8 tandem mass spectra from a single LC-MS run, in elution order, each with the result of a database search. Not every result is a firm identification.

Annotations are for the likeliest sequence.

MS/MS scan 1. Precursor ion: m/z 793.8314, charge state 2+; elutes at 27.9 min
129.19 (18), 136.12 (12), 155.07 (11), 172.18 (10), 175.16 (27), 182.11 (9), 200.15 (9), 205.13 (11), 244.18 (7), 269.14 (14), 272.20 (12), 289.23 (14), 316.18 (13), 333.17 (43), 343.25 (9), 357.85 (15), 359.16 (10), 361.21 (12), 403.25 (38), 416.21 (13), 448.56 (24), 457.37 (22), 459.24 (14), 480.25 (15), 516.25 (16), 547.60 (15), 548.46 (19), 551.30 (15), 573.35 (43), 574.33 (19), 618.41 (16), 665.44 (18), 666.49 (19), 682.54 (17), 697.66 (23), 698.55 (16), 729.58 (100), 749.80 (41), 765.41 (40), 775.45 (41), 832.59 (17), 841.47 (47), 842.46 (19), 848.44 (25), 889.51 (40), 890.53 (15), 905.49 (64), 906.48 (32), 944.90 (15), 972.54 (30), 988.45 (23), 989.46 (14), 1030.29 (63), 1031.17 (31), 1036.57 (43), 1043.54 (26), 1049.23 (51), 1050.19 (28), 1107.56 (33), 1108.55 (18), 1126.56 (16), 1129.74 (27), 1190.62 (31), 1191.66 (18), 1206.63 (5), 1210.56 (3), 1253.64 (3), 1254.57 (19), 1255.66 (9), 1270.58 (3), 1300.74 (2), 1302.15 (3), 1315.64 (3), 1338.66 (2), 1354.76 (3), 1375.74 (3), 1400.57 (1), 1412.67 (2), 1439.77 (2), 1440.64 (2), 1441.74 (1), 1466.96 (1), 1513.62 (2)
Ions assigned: {"175.16": "y1+", "403.25": "y3+", "516.25": "y4+", "573.35": "y5+", "775.45": "y7+", "832.59": "y8+", "889.51": "y9+", "1036.57": "y10+", "1107.56": "y11+", "480.25": "b4+", "551.30": "b5+", "1412.67": "b14+", "272.20": "y2-NH3+", "1253.64": "y12-NH3+", "289.23": "y2+ or a3+", "574.33": "y5+ isotope", "890.53": "y9+ isotope", "1108.55": "y11+ isotope"}
Matches:
* MGQM[+31.9898]AM[+15.9949]GGAMGINNR - 0.65
* MGQM[+31.9898]AMGGAM[+15.9949]GINNR - 0.25
The fragments leave the site open.
Protein: Non-POU domain-containing octamer-binding protein (NONO, Q15233)

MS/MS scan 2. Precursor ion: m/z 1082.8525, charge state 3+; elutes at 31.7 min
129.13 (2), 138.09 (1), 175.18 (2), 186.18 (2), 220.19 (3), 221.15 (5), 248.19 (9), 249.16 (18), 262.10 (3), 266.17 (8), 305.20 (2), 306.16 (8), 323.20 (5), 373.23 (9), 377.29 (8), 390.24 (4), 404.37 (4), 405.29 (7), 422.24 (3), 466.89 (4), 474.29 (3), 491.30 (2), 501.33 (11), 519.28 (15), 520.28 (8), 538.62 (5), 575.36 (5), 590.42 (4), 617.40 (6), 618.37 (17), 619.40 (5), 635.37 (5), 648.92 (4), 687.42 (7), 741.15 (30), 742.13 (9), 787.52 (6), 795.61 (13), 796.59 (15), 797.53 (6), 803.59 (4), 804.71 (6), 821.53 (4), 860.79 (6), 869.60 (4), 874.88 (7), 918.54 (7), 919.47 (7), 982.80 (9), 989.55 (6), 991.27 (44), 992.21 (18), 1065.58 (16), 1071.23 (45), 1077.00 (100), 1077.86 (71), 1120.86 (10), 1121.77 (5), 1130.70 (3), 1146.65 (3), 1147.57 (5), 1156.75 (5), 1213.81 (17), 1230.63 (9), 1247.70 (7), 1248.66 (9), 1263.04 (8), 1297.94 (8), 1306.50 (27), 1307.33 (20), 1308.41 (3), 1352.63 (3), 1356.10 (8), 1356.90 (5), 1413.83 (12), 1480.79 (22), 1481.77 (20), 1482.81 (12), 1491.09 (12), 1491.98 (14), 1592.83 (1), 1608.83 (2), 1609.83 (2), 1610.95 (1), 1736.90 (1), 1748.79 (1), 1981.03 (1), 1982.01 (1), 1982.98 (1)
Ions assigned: {"575.36": "y5+", "795.61": "y7+", "466.89": "y8++", "648.92": "y12++", "1480.79": "y14+", "741.15": "y14++", "1608.83": "y15+", "869.60": "y16++", "991.27": "y18++", "1156.75": "y22++", "1213.81": "y23++", "1263.04": "y24++", "1306.50": "y25++", "1356.10": "y26++", "1491.09": "y29++", "266.17": "b2+", "323.20": "b3+", "422.24": "b4+", "635.37": "b6+", "821.53": "b8+", "1297.94": "y25-H2O++", "248.19": "b2-H2O+", "249.16": "b2-NH3+", "306.16": "b3-NH3+", "404.37": "b4-H2O+", "405.29": "b4-NH3+", "519.28": "b5-NH3+", "617.40": "b6-H2O+", "618.37": "b6-NH3+", "803.59": "b8-H2O+", "918.54": "b9-NH3+", "989.55": "b10-NH3+", "1146.65": "b12-H2O+", "1247.70": "b13-H2O+", "1248.66": "b13-NH3+", "1065.58": "a11+", "619.40": "b6-NH3+ isotope", "1481.77": "y14+ isotope", "1609.83": "y15+ isotope"}
Matches:
* QHGVNVSVNASATPFQ[+0.9840]QPSGYGSHGYNTGRK - 0.45
* QHGVNVSVNASATPFQQ[+0.9840]PSGYGSHGYNTGRK - 0.40
The fragments leave the site open.
Protein: Isoform 2 of Ubiquitin-associated protein 2-like (UBAP2L, Q14157-1)

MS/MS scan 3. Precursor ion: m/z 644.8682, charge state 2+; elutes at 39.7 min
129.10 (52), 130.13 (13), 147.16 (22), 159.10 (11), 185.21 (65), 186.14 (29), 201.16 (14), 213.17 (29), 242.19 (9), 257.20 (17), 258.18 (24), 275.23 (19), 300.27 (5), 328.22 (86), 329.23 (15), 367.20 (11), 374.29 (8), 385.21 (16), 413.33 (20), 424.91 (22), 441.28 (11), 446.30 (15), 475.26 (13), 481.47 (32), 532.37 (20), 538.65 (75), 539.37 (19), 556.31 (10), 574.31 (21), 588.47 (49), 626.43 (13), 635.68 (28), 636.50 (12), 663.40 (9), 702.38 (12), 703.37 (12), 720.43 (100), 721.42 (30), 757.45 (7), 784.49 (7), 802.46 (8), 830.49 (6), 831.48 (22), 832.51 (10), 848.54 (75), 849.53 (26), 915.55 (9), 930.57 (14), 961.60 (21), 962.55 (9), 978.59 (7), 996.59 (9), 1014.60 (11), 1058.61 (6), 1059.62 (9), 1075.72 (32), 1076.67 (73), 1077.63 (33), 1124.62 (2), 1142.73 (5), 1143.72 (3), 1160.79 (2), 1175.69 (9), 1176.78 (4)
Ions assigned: {"147.16": "y1+", "275.23": "y2+", "374.29": "y3+", "475.26": "y4+", "532.37": "y5+", "663.40": "y6+", "720.43": "y7+", "848.54": "y8+", "424.91": "y8++", "961.60": "y9+", "481.47": "y9++", "1076.67": "y10+", "538.65": "y10++", "1175.69": "y11+", "588.47": "y11++", "213.17": "b2+", "328.22": "b3+", "441.28": "b4+", "626.43": "b6+", "757.45": "b7+", "915.55": "b9+", "1014.60": "b10+", "1142.73": "b11+", "129.10": "y1-H2O+", "257.20": "y2-H2O+", "258.18": "y2-NH3+", "702.38": "y7-H2O+", "703.37": "y7-NH3+", "830.49": "y8-H2O+", "831.48": "y8-NH3+", "1058.61": "y10-H2O+", "1059.62": "y10-NH3+", "996.59": "b10-H2O+", "1124.62": "b11-H2O+", "185.21": "a2+", "300.27": "a3+", "413.33": "a4+", "721.42": "y7+ isotope", "832.51": "y8-NH3+ isotope", "849.53": "y8+ isotope", "962.55": "y9+ isotope", "1077.63": "y10+ isotope", "1143.72": "b11+ isotope", "1176.78": "y11+ isotope"}
Matches:
* IVDIKGMGTVQK - 0.99
Calculated mass: 1287.7221 Da | Protein: Large ribosomal subunit protein eL21 (RPL21, P46778)

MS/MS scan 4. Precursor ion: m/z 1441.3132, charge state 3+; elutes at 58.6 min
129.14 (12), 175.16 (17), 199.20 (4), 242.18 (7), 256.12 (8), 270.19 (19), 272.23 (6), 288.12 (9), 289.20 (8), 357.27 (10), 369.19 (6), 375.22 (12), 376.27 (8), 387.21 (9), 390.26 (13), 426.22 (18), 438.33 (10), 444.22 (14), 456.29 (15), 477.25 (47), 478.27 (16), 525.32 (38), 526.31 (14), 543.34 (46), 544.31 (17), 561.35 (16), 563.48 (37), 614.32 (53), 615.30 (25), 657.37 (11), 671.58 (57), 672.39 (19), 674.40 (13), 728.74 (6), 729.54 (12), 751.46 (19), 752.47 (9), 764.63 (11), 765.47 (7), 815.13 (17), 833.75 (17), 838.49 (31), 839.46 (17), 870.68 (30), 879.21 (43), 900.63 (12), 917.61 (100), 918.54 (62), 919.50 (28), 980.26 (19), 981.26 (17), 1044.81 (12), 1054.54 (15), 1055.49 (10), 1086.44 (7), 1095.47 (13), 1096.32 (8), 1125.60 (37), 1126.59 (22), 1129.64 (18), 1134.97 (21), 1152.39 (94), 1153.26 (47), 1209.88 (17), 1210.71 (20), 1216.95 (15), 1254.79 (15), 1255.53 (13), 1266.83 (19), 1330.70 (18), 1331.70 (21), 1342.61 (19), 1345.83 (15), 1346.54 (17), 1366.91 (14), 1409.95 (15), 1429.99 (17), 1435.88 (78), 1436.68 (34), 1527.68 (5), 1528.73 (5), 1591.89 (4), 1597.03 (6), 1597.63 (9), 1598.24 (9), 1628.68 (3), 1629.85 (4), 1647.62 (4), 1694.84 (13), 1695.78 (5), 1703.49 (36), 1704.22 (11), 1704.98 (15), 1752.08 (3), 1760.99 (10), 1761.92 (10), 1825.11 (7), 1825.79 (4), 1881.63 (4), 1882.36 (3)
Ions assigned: {"289.20": "y2+", "390.26": "y3+", "477.25": "y4+", "614.32": "y5+", "751.46": "y6+", "838.49": "y7+", "1054.54": "y9+", "1125.60": "y10+", "563.48": "y10++", "671.58": "y12++", "728.74": "y13++", "1527.68": "y14+", "764.63": "y14++", "1628.68": "y15+", "815.13": "y15++", "1095.47": "y20++", "1152.39": "y21++", "1209.88": "y22++", "1266.83": "y23++", "1366.91": "y25++", "1597.63": "y29++", "1703.49": "y31++", "1760.99": "y32++", "1825.11": "y33++", "1881.63": "y34++", "1254.79": "y34+++", "288.12": "b3+", "375.22": "b4+", "561.35": "b6+", "674.40": "b7+", "917.61": "b9+", "1129.64": "b11+", "1330.70": "b13+", "272.23": "y2-NH3+", "1086.44": "y20-H2O++", "270.19": "b3-H2O+", "357.27": "b4-H2O+", "444.22": "b5-H2O+", "543.34": "b6-H2O+", "900.63": "b9-NH3+", "175.16": "y1+ or b2+", "1216.95": "y33+++ or b23-H2O++", "478.27": "y4+ isotope", "544.31": "b6-H2O+ isotope", "615.30": "y5+ isotope", "752.47": "y6+ isotope", "918.54": "b9+ isotope", "1055.49": "y9+ isotope", "1126.59": "y10+ isotope", "1528.73": "y14+ isotope"}
Matches:
* SSISSVLKDPDSNPYSLLDNTESDQ[+0.9840]TADTDASESHHSTNR - 0.55

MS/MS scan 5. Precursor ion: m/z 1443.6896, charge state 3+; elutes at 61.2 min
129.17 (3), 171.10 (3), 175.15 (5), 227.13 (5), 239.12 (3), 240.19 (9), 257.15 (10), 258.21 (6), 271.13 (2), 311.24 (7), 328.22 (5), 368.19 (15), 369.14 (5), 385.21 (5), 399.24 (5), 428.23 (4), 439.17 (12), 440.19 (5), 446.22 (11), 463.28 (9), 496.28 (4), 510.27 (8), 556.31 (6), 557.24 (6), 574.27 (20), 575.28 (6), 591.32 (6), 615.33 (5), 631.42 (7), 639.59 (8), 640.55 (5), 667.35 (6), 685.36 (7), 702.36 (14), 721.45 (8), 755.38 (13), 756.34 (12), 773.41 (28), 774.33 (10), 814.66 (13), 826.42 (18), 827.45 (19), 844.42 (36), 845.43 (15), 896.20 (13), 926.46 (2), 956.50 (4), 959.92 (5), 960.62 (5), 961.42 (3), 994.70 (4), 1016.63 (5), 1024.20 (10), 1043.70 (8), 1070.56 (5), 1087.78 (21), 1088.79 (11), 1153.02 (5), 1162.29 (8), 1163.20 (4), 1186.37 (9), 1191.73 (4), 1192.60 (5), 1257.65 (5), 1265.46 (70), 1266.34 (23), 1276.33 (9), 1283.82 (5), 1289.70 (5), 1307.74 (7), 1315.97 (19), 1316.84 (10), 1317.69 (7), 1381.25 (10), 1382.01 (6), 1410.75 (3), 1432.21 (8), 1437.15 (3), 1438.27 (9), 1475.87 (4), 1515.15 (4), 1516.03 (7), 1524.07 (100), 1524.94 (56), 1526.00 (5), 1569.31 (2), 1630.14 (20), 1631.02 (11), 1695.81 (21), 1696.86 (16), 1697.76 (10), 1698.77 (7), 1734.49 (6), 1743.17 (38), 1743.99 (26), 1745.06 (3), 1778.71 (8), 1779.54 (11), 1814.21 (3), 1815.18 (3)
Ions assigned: {"175.15": "y1+", "631.42": "y5+", "994.70": "y8+", "721.45": "y11++", "814.66": "y12++", "896.20": "y13++", "1024.20": "y15++", "1265.46": "y19++", "1315.97": "y20++", "1381.25": "y21++", "1524.07": "y24++", "1630.14": "y26++", "1743.17": "y28++", "1778.71": "y29++", "1186.37": "y29+++", "1814.21": "y30++", "446.22": "b4+", "574.27": "b5+", "702.36": "b6+", "773.41": "b7+", "844.42": "b8+", "1070.56": "b10+", "171.10": "b2-H2O+", "428.23": "b4-H2O+", "556.31": "b5-H2O+", "557.24": "b5-NH3+", "685.36": "b6-NH3+", "755.38": "b7-H2O+", "826.42": "b8-H2O+", "827.45": "b8-NH3+", "575.28": "b5+ isotope", "774.33": "b7+ isotope", "845.43": "b8+ isotope"}
Matches:
* STEQQQAAPEPDPSTMTPQEQQQYWYRQHLLSLQQR selected as M+1 - 0.30
* STEQQQAAPEPDPSTMTPQEQ[+0.9840]QQYWYRQHLLSLQQR - 0.20
* STEQQQAAPEPDPSTMTPQEQQ[+0.9840]QYWYRQHLLSLQQR - 0.15
* STEQQQAAPEPDPSTMTPQEQQQ[+0.9840]YWYRQHLLSLQQR - 0.15
Either deamidation, or the instrument picked a heavier isotope.
Protein: YLP motif-containing protein 1 (YLPM1, P49750)

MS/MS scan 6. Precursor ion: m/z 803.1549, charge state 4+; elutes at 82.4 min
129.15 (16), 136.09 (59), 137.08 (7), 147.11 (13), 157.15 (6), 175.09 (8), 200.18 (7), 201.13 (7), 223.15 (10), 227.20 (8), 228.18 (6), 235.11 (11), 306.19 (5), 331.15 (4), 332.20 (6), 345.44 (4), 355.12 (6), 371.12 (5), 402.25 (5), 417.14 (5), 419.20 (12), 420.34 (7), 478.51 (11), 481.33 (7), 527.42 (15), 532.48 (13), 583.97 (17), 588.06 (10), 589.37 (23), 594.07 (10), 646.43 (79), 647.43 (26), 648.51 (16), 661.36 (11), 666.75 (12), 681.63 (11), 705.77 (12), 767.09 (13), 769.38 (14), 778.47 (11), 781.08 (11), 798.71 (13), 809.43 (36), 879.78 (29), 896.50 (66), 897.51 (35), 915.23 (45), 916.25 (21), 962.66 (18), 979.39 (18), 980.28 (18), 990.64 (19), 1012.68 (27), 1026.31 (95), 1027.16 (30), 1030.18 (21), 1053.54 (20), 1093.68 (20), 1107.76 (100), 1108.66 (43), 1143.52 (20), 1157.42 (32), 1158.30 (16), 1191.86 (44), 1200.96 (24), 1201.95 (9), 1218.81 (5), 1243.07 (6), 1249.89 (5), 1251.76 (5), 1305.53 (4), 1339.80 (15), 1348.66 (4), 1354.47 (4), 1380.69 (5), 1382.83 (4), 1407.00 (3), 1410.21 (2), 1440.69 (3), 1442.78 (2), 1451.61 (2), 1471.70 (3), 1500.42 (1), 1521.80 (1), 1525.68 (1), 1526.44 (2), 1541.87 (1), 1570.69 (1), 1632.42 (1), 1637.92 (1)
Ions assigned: {"175.09": "y1+", "306.19": "y2+", "589.37": "y5+", "646.43": "y6+", "809.43": "y7+", "896.50": "y8+", "879.78": "y16++", "915.23": "y17++", "979.39": "y18++", "1030.18": "y19++", "661.36": "b5+", "331.15": "b5++", "417.14": "b7++", "1251.76": "b11+", "1380.69": "b12+", "1451.61": "b13+", "594.07": "b16+++", "990.64": "b18++", "1026.31": "b19++", "1107.76": "b20++", "1157.42": "b21++", "1200.96": "b22++", "157.15": "y1-H2O+", "1191.86": "b22-H2O++", "235.11": "a2+", "419.20": "y3+ or b3+", "798.71": "precursor-H2O++++", "136.09": "imm Y", "647.43": "y6+ isotope", "897.51": "y8+ isotope"}
Matches:
* VYRIEGDETSTEAATRLSAYVSYGGLLMR selected as M+1 - 0.99
Calculated mass: 3207.5870 Da | Protein: DNA-directed RNA polymerases I, II, and III subunit RPABC3 (POLR2H, P52434)

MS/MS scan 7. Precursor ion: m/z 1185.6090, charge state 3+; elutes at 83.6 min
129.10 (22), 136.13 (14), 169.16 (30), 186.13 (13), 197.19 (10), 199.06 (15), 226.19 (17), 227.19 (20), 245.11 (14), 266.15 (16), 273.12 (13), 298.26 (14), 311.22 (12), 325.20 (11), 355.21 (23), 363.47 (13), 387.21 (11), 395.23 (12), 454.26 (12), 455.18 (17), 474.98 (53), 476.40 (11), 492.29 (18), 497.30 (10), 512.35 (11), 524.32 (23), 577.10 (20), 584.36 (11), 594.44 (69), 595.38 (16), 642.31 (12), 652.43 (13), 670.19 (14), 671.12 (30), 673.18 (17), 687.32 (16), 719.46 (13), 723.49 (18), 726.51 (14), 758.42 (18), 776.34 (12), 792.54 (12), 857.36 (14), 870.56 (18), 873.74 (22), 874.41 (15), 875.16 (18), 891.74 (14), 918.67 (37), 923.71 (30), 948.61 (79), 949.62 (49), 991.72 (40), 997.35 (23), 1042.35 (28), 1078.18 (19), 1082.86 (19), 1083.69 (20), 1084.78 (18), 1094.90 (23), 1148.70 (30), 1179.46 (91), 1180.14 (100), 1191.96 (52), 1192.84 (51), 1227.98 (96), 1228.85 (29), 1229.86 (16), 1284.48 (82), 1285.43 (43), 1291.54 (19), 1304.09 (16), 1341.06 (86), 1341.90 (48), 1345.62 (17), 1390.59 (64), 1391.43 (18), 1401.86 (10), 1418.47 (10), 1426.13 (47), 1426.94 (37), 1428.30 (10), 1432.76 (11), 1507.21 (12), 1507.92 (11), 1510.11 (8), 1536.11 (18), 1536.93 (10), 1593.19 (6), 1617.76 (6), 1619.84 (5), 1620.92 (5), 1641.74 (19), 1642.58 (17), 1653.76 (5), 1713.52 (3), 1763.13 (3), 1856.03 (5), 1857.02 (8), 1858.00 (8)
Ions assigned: {"726.51": "y6+", "577.10": "y10++", "642.31": "y11++", "671.12": "y12++", "991.72": "y19++", "1042.35": "y20++", "1191.96": "y23++", "1227.98": "y24++", "1284.48": "y25++", "1390.59": "y27++", "1426.13": "y28++", "1507.21": "y29++", "1536.11": "y30++", "1593.19": "y31++", "1641.74": "y32++", "1094.90": "y32+++", "1713.52": "y34++", "186.13": "b2+", "273.12": "b3+", "874.41": "b9+", "687.32": "b7-NH3+", "857.36": "b9-NH3+", "245.11": "a3+", "1179.46": "precursor-H2O+++", "136.13": "imm Y"}
Matches:
* QGSPNGYAVLLATQATPSGLGTEGMPTVEPGLQRR selected as M+1 - 0.75
* QGSPN[+0.9840]GYAVLLATQATPSGLGTEGMPTVEPGLQRR - 0.20
Either deamidation, or the instrument picked a heavier isotope.
Protein: Putative RNA-binding protein 15B (RBM15B, Q8NDT2)

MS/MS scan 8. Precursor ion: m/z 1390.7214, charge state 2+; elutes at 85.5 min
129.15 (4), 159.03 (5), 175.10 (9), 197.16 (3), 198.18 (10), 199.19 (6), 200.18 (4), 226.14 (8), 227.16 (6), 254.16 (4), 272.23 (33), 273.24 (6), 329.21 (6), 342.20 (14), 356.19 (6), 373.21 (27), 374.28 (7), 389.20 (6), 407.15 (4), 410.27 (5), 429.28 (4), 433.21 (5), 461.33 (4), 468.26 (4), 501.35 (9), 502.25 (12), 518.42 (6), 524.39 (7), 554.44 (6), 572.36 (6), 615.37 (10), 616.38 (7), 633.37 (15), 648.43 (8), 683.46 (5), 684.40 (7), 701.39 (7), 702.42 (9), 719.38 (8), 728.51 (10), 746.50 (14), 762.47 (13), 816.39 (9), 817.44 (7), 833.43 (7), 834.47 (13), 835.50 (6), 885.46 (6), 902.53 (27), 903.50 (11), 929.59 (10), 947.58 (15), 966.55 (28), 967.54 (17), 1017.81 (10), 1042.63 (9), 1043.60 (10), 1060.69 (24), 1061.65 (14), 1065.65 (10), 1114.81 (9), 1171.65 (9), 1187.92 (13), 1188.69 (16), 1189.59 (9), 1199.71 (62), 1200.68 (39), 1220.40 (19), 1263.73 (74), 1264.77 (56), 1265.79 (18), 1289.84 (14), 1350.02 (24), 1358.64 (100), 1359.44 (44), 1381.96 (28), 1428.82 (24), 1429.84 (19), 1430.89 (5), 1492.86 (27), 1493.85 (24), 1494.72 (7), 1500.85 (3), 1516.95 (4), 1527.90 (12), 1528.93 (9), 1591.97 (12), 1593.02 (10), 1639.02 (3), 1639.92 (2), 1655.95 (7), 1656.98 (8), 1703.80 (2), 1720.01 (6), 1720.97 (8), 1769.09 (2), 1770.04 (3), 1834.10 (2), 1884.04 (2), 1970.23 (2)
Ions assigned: {"175.10": "y1+", "272.23": "y2+", "373.21": "y3+", "501.35": "y4+", "648.43": "y5+", "762.47": "y6+", "966.55": "y8+", "1065.65": "y9+", "1263.73": "y11+", "1493.85": "y13+", "1720.97": "y15+", "1834.10": "y16+", "1220.40": "y22++", "342.20": "b3+", "633.37": "b6+", "746.50": "b7+", "833.43": "b8+", "947.58": "b9+", "1060.69": "b10+", "1188.69": "b11+", "254.16": "y2-H2O+", "356.19": "y3-NH3+", "1703.80": "y15-NH3+", "615.37": "b6-H2O+", "728.51": "b7-H2O+", "929.59": "b9-H2O+", "1042.63": "b10-H2O+", "1043.60": "b10-NH3+", "1171.65": "b11-NH3+", "1500.85": "b14-NH3+", "461.33": "a4+", "518.42": "a5+", "1381.96": "precursor-H2O++", "374.28": "y3+ isotope", "967.54": "y8+ isotope", "1061.65": "b10+ isotope", "1189.59": "b11+ isotope", "1264.77": "y11+ isotope", "1494.72": "y13+ isotope"}
Matches:
* LLDFGSLSNLQVTQ[+0.9840]PTVGM[+15.9949]NFKTPR - 0.60
* LLDFGSLSNLQ[+0.9840]VTQPTVGM[+15.9949]NFKTPR - 0.35
The fragments leave the site open.
Protein: Small ribosomal subunit protein eS17 (RPS17, P08708)

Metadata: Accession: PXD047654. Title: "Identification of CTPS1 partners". Species of origin: Homo sapiens. The study asks which proteins associate with the CTP synthetase CTPS1. GFP-tagged CTPS1 or GFP alone was stably expressed in CTPS1-knockout HEK293T cells and pulled down with anti-GFP beads for interactor identification by LC-MS/MS, with four independent samples per bait. Recorded for this sample: strain: HEK293T; material: cells; extract: GFP-Trap immunoprecipitate, on-bead tryptic digest. The digest was prepared with trypsin. Measured on Orbitrap Fusion (HCD). Fragment masses are of low resolution, good to about 0.5 m/z.